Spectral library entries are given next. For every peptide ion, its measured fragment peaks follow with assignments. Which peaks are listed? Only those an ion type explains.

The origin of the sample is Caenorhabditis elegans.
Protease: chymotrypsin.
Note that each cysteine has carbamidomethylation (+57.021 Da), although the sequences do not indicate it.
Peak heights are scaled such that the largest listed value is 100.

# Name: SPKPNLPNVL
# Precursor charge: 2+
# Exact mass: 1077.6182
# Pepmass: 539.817
MZ  rel. int. (%)  Annotation
637.368  100  b6
848.464  76  b8
212.103  56  internal-PN
325.188  24  internal-PNL
311.172  16  internal-PNV
524.284  13  b5
536.284  13  internal-PNLPN
231.171  12  y2
442.266  10  y4
226.156  10  internal-PK
619.357  9  b6-H2O
132.102  9  y1
313.188  8  b3
157.097  7  a2
453.283  7  internal-KPNL
184.108  7  internal-PN-CO
416.222  6  b8-NH3++
367.714  6  b7++
609.372  5  a6
474.270  4  b9++
830.450  4  b8-H2O
820.469  4  a8
506.273  4  b5-H2O
295.177  3  b3-H2O
947.531  3  b9
550.339  3  internal-PKPNL
620.341  3  b6-NH3
635.355  3  internal-PNLPNV
359.202  3  b7-NH3++
183.149  2  internal-LP-CO
319.186  2  b6++
930.514  2  b9-NH3
211.144  2  internal-LP
439.265  2  y8-NH3++
Reliability: 99%

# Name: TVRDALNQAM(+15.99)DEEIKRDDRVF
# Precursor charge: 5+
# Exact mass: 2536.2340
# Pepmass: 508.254
MZ  rel. int. (%)  Annotation
1421.705  100  y11
543.290  88  b5
1504.741  55  y12-CH4SO
1306.677  47  y10
628.379  47  a6
656.374  40  b6
1575.779  38  y13-CH4SO
1568.740  36  y12
472.252  32  b4
1048.592  26  y8
1288.668  26  y10-H2O
536.284  25  y4
770.416  24  b7
1639.777  21  y13
173.129  16  a2
421.257  15  y3
1749.825  14  y14-H2O
1403.692  13  y11-H2O
935.508  12  y7
515.295  11  a5
1550.732  9  y12-H2O
201.124  9  b2
807.416  8  y6
1159.618  7  y9-H2O
651.311  6  y5
243.109  6  internal-NQ
918.481  5  y7-NH3
881.450  5  b8-NH3
456.257  5  internal-RDAL
343.173  5  internal-RDA
236.630  4  b4++
638.364  4  b6-H2O
263.069  4  internal-M(+15.99)D
357.225  4  b3
166.087  4  y1
898.476  4  b8
1713.826  3  b15-NH3
543.264  3  internal-RDDR
753.392  3  b7-NH3
245.077  3  internal-DE
952.487  3  b9-NH3
742.421  2  a7
1621.763  2  y13-H2O
Reliability: 99%